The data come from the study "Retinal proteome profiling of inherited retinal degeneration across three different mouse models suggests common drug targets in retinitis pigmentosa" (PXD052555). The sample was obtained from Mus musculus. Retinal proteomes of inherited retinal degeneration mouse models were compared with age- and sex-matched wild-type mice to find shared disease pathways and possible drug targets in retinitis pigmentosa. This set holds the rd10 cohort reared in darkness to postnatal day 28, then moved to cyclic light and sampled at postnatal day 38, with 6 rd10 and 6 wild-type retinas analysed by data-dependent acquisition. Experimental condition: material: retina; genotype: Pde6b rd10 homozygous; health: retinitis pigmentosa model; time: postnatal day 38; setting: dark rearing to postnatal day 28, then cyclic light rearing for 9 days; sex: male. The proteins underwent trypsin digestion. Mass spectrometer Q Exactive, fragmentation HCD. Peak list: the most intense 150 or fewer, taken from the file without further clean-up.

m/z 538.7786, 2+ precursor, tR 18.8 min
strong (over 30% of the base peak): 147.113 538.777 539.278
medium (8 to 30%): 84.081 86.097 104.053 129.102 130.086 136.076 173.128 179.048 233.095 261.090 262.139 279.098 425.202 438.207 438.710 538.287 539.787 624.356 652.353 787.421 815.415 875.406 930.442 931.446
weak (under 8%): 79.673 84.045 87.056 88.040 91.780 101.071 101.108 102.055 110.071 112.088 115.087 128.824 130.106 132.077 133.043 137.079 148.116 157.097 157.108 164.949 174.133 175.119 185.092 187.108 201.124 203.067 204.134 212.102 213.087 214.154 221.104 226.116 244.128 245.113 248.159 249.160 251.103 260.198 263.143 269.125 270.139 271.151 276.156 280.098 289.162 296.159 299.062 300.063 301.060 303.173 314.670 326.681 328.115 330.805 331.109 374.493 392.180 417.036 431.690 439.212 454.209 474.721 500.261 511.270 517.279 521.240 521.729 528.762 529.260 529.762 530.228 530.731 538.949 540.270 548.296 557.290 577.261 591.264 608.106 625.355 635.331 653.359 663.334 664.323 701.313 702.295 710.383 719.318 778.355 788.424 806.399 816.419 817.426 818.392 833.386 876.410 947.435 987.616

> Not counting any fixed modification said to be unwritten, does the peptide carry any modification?
No, nothing to report.

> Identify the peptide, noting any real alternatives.
1. RNPGNLYDK, very high, 99%

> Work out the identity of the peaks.
538.777,precursor++
539.278,precursor++ M+1
147.113,y1
136.076,imm. Y
129.102,y1-H2O
262.139,y2
86.097,imm. L/I
84.081,imm. K-NH3
130.086,y1-NH3
652.353,b6
930.442,b8
624.356,a6
815.415,b7
931.446,b8 M+1
787.421,a7
425.202,y3
653.359,b6 M+1
271.151,b2
816.419,b7 M+1
137.079,imm. Y M+1
788.424,a7 M+1
625.355,a6 M+1
806.399,y7
244.128,y2-H2O
817.426,b7 M+2
635.331,b6-NH3
101.108,imm. K
112.088,imm. R-NH3
148.116,y1 M+1
269.125,NPG internal
263.143,y2 M+1
392.180,LYD internal
130.106,y1-H2O M+1
270.139,b5++
326.681,b6++
245.113,y2-NH3
87.056,imm. N
88.040,imm. D

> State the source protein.
Dolichyl-diphosphooligosaccharide--protein glycosyltransferase subunit STT3B (Stt3b, Q3TDQ1), residues 502 to 510.

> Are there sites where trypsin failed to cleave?
The count is 1, after R1.

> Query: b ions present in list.
b2, b5, b6, b7 and b8.